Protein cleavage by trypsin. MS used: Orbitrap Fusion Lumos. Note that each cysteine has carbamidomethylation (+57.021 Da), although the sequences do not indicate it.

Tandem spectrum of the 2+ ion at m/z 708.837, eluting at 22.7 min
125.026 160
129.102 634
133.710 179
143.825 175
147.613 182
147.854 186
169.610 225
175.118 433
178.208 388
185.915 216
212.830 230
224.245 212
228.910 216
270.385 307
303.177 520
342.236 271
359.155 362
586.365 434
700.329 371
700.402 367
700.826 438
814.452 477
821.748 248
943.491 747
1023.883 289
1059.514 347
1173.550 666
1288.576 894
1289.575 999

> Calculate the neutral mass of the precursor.
The expression (m/z − 1.00728) × 2 evaluates to 1415.659 Da.

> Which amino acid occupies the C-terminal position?
It is arginine (R).

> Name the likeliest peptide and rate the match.
KDDDENNGLIQR
Est. probability: 99%

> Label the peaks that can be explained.
175.118 y1; 303.177 y2; 359.155 b3; 586.365 y5; 700.329 parent-NH3++; 700.402 y6; 700.826 parent-NH3++ isotope; 814.452 y7; 943.491 y8; 1173.550 y10; 1288.576 y11; 1289.575 y11 isotope

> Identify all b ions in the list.
b3.

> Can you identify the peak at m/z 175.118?
The peak at m/z 175.118 is the ion y1, which here means the last residue (R), charge 1+.

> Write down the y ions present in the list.
y1, y2, y5, y6, y7, y8, y10 and y11.